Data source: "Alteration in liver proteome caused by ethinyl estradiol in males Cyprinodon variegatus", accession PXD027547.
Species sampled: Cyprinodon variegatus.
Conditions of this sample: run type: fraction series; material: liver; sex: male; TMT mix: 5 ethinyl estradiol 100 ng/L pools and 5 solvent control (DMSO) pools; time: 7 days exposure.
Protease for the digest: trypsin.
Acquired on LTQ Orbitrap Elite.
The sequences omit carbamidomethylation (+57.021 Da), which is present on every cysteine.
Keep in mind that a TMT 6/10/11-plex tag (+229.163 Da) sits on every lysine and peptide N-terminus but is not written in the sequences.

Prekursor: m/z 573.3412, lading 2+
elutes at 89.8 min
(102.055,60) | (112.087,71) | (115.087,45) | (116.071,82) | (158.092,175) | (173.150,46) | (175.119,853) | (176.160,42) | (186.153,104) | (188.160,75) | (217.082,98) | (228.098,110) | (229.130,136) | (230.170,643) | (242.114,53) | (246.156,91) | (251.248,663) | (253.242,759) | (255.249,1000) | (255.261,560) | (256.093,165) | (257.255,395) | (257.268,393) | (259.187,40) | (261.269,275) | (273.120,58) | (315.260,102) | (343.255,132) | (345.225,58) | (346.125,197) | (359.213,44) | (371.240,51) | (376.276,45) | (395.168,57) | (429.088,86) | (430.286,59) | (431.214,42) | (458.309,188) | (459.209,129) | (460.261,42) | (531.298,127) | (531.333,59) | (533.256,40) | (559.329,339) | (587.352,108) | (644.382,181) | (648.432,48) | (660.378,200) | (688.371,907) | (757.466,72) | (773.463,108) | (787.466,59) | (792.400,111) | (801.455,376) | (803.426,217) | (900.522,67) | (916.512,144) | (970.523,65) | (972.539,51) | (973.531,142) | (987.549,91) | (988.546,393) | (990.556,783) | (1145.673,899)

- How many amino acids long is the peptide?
  8 residues long.

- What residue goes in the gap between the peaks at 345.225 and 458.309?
  Difference 113.084, in line with leucine or isoleucine (L/I) (residue mass 113.084).

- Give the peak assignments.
  y1 +R at 175.119, y2 +A at 246.156, y3 +V at 345.225, y4 +I at 458.309, y5 +E at 587.352, y7 +SE at 803.426, b1 +L at 343.255, b2 +S at 430.286, b3 +E at 559.329, b4 +E at 688.371, b5 +I at 801.455, b6 +V at 900.522, y1-17 at 158.092, y2-17 at 229.130, a1 at 315.260, a3 at 531.333, a4 at 660.378, a5 at 773.463, precursor at 1145.673, internal SEE at 346.125, internal SEEI at 459.209, immonium E at 102.055, immonium R-17 at 112.087, whole tag at 230.170

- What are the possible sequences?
  LSEEIVAR (confident, 99%)

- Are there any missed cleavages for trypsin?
  None present.

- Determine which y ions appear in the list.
  y1, y2, y3, y4, y5 and y7.

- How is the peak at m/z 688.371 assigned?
  m/z 688.371 is labelled b4, which refers to the first 4 residues (LSEE), charge 1+.

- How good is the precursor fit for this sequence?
  The calculated m/z comes out at 573.3400, for an error of +2.1 ppm.